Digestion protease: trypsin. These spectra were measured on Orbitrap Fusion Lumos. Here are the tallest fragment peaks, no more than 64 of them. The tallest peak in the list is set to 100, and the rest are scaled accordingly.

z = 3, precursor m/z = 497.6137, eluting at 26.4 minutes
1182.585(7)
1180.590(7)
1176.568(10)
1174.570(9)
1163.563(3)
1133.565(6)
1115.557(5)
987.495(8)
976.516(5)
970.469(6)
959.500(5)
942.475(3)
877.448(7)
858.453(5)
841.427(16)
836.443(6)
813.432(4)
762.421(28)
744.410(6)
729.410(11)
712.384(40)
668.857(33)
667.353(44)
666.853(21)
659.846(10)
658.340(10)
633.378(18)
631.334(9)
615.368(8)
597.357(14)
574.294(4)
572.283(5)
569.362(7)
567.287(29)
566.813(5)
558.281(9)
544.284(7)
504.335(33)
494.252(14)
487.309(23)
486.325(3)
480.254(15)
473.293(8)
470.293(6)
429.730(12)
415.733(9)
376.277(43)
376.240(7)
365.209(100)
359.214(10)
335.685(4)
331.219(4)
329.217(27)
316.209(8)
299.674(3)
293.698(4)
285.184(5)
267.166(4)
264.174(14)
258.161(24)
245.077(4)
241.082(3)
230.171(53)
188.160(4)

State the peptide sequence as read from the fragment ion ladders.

Precursor m/z 497.6137 at 3+ works out to 1489.819 Da neutral mass.

y series, read from the C-terminus, starting from water plus a proton (19.018):
y1 376.277: +357.259 = K(+229.16)
y2 504.335: +128.058 = Q
y3 633.378: +129.043 = E
y4 762.421: +129.043 = E
y5 877.448: +115.027 = D
y6 976.516: +99.068 = V
What is left from the last y ion to MH+: 514.31 = a mass that would fit E + R, or V + W, after taking off the terminal +229.16

b series, reading in from the N-terminus, initial value a proton (1.007):
b1 359.214: +358.207 = E with the terminal +229.16
b 729.410: +370.196 = a gap that this step does not resolve
b 858.453: +129.043 = E
b 987.495: +129.042 = E
b 1115.557: +128.062 = Q
End of the b ladder to MH+ - H2O: 357.26 = K(+229.16)

Joining the ladders at b 359.214 and y 976.516: 156.10 = R

The peptide assignment is [TMT6plex]-ERVDEEQK[TMT6plex], for which the calculated mass is 1489.814 Da.

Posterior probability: 0.99
Fragment annotation: whole tag 230.171 | int(DE) 245.077 | b2(2+) 258.161 | a1 331.219 | b1 359.214 | b4(2+) 365.209 | y1 376.277 | b5(2+) 429.730 | y2-H2O 486.325 | y2-NH3 487.309 | b6(2+) 494.252 | y2 504.335 | b7(2+) 558.281 | y7(2+) 566.813 | b3-NH3 597.357 | y3-H2O 615.368 | y3 633.378 | b4-NH3 712.384 | b4 729.410 | y4-H2O 744.410 | y4 762.421 | b5-NH3 841.427 | b5 858.453 | y5 877.448 | a6 959.500 | b6-NH3 970.469 | y6 976.516 | b6 987.495 | b7 1115.557